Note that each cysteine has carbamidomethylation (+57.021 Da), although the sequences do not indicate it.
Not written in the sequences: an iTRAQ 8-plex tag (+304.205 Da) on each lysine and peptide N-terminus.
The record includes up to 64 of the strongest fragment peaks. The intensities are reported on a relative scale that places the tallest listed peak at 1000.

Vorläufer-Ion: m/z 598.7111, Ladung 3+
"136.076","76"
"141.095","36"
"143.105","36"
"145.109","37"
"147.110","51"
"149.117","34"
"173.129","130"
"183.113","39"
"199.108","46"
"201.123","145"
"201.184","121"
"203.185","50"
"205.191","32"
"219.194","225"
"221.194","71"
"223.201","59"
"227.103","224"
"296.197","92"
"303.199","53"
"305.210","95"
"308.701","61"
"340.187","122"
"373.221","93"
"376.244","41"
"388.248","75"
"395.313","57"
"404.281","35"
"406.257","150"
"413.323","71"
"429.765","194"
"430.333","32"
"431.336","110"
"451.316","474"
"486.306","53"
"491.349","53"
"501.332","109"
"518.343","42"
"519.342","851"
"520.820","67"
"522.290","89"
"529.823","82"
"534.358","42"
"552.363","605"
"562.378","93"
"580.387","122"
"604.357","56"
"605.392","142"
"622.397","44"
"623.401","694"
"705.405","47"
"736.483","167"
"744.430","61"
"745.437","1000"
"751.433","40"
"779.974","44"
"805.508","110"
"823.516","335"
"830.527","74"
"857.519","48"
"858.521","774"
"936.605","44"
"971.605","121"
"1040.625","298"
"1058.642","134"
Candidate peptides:
#1 TIPELISLATK | 0.99
Modifications: only the fixed ones | Elemental formula: C68[13C]14H144N18[15N]2O23 | Monoisotopic mass: 1793.1124 Da | Intensity explained: 73% | Bonds covered: 9 of 10 | Measured neutral mass: 1793.111 Da
Annotation:
"136.076","76" "unknown"
"141.095","36" "unknown"
"143.105","36" "unknown"
"145.109","37" "unknown"
"147.110","51" "unknown"
"149.117","34" "unknown"
"173.129","130" "int IS-CO"
"183.113","39" "int IS-H2O"
"199.108","46" "int PE-CO"
"201.123","145" "int IS"
"201.184","121" "unknown"
"203.185","50" "unknown"
"205.191","32" "unknown"
"219.194","225" "unknown"
"221.194","71" "unknown"
"223.201","59" "unknown"
"227.103","224" "int PE"
"296.197","92" "unknown"
"303.199","53" "y3-H2O++"
"305.210","95" "cleaved tag"
"308.701","61" "unknown"
"340.187","122" "int IPE"
"373.221","93" "unknown"
"376.244","41" "unknown"
"388.248","75" "unknown"
"395.313","57" "unknown"
"404.281","35" "unknown"
"406.257","150" "b1+"
"413.323","71" "unknown"
"429.765","194" "unknown"
"430.333","32" "unknown"
"431.336","110" "unknown"
"451.316","474" "y1+"
"486.306","53" "unknown"
"491.349","53" "a2+"
"501.332","109" "b2-H2O+"
"518.343","42" "unknown"
"519.342","851" "b2+"
"520.820","67" "unknown"
"522.290","89" "unknown"
"529.823","82" "unknown"
"534.358","42" "y2-H2O+"
"552.363","605" "y2+"
"562.378","93" "unknown"
"580.387","122" "unknown"
"604.357","56" "unknown"
"605.392","142" "y3-H2O+"
"622.397","44" "unknown"
"623.401","694" "y3+"
"705.405","47" "unknown"
"736.483","167" "y4+"
"744.430","61" "unknown"
"745.437","1000" "b4+"
"751.433","40" "unknown"
"779.974","44" "unknown"
"805.508","110" "y5-H2O+"
"823.516","335" "y5+"
"830.527","74" "a5+"
"857.519","48" "unknown"
"858.521","774" "b5+"
"936.605","44" "y6+"
"971.605","121" "b6+"
"1040.625","298" "b7-H2O+"
"1058.642","134" "b7+"

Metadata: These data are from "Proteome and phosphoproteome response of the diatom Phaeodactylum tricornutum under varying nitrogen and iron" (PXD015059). The sample originates from Phaeodactylum tricornutum. Experimental condition: material: cells. Proteins were digested with trypsin. Note that the instrument was LTQ Orbitrap Velos.